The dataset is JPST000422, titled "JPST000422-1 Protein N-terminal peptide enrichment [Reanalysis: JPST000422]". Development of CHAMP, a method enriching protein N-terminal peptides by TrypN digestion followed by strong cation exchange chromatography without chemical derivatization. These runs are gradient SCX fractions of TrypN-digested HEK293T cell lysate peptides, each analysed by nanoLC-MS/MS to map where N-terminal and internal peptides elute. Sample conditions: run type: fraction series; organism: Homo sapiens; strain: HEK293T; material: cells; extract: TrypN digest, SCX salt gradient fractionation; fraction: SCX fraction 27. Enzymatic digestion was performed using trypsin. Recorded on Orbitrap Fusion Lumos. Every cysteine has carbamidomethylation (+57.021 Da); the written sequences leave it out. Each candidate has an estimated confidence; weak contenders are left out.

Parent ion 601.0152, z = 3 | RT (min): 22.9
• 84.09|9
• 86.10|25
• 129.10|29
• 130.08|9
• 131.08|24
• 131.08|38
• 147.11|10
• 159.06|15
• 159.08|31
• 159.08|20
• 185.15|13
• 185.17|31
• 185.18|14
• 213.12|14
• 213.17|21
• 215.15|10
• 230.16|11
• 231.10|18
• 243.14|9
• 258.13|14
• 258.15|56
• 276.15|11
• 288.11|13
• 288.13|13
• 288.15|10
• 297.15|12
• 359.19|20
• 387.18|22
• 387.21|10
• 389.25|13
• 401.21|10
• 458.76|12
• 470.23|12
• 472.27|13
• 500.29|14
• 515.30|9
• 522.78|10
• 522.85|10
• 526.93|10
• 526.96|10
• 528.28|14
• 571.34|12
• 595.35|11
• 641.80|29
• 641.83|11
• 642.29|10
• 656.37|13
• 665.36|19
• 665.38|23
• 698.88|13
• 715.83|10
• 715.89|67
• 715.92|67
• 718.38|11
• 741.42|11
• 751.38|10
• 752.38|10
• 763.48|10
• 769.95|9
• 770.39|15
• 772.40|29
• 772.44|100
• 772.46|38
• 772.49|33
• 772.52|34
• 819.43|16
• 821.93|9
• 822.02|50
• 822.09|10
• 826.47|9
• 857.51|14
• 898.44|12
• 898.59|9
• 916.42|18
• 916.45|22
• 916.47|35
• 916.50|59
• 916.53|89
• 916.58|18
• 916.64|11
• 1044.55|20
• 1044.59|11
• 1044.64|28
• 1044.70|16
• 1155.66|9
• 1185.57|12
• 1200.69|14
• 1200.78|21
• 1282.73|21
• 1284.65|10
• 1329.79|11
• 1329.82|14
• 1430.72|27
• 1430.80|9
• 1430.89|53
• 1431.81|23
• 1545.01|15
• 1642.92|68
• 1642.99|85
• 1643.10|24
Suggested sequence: KETLQTASPVSVGATAIK [50%] / TGLSSEQTVNVLAQILK [10%] / other [40%]
The evidence is split between these peptides.
Peak annotations under the best match:
| m/z | ion |
|---|---|
| 147.11 | y1 |
| 515.30 | y11^2 |
| 1329.79 | y14 |
| 665.36 | y14^2 |
| 772.44 | y16^2 |
| 258.15 | b2 |
| 359.19 | b3 |
| 472.27 | b4 |
| 772.40 | b7 |
| 528.28 | b10^2 |
| 129.10 | y1-H2O |
| 130.08 | y1-NH3 |
| 656.37 | y14-H2O^2 |
| 470.23 | b9-NH3^2 |
| 819.43 | b17-NH3^2 |
| 230.16 | a2 |
| 595.35 | parent-NH3^3 |
| 86.10 | immonium L/I |